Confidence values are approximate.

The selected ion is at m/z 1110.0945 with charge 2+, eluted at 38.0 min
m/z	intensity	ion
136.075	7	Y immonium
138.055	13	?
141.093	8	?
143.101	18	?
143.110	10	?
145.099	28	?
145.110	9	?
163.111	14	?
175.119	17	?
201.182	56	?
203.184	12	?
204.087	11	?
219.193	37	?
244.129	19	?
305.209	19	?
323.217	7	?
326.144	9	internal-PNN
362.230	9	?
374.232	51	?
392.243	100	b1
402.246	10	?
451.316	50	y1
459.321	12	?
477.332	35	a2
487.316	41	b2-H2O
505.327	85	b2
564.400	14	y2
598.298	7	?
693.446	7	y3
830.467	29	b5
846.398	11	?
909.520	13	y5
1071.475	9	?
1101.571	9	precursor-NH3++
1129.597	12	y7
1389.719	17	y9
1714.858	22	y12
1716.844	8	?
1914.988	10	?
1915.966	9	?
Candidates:
1. [iTRAQ8plex]-SIPNNPYGYSEEIK[iTRAQ8plex], probability 99%
Calculated mass: 2218.1731 Da; Mass error: +0.6 ppm; Intensity explained: 52%; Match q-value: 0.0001; Source protein: Uncharacterized protein (C7M84_014059, A0A3R7PIQ1); Location: 695-708; Species: Penaeus vannamei; Specificity: one end was not made by the enzyme; Residues the ladder does not order: P3-N5, P6-Y7, G8-Y9, S10-E11

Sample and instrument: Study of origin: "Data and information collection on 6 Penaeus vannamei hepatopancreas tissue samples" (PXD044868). The sample derives from Penaeus vannamei. The sample: material: hepatopancreas; treatment: white spot syndrome virus infection; time: 12 h post infection. Proteins were proteolysed with trypsin. Acquisition was done on Q Exactive HF.